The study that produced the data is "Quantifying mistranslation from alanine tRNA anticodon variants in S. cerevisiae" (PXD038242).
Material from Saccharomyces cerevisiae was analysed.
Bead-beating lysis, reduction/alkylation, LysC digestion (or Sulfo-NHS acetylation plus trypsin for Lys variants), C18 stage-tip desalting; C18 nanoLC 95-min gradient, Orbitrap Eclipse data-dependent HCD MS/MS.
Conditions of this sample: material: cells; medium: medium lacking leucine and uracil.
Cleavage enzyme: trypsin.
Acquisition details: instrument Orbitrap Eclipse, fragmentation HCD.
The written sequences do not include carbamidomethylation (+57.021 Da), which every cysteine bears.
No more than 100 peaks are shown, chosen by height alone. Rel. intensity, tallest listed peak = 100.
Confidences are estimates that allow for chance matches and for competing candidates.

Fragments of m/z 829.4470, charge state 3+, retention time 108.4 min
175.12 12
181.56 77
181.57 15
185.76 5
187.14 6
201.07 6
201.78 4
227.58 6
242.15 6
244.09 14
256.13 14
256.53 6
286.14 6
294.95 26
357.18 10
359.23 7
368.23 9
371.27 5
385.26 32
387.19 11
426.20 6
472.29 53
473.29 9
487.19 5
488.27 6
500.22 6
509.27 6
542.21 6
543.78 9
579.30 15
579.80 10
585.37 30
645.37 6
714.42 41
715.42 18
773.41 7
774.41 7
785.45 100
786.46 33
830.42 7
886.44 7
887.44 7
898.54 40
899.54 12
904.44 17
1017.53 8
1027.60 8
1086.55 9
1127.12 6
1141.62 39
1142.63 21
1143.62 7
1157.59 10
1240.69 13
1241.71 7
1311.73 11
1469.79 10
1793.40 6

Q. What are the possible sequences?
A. ATTITDK(ac)MISAAVDQLAELSPLR
Posterior probability: 99%
Could also be: n/a

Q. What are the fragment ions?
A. 175.12 y(1), 385.26 y(3), 472.29 y(4), 585.37 y(5), 714.42 y(6), 785.45 y(7), 898.54 y(8), 1141.62 y(10), 1240.69 y(11), 1311.73 y(12), 1469.79 y(14), 488.27 b(5), 773.41 b(7), 904.44 b(8), 1017.53 b(9), 509.27 b(9)^2+, 368.23 y(3)-NH3, 256.13 b(3)-H2O, 886.44 b(8)-H2O, 1086.55 b(10)-H2O, 543.78 b(10)-H2O^2+, 1157.59 b(11)-H2O, 579.30 b(11)-H2O^2+, 242.15 internal-QL, 244.09 internal-DQ, 286.14 internal-DK(ac), 357.18 internal-DQL, 387.19 internal-TDK(ac), 473.29 y(4) M+1, 579.80 b(11)-H2O^2+ M+1, 715.42 y(6) M+1, 774.41 b(7) M+1, 786.46 y(7) M+1, 887.44 b(8)-H2O M+1, 899.54 y(8) M+1, 1142.63 y(10) M+1, 1143.62 y(10) M+2

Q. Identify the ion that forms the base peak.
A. For m/z 785.45, the assignment is y(7): the last 7 residues (AELSPLR), charge 1+.

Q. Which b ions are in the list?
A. b5, b7, b8 and b9.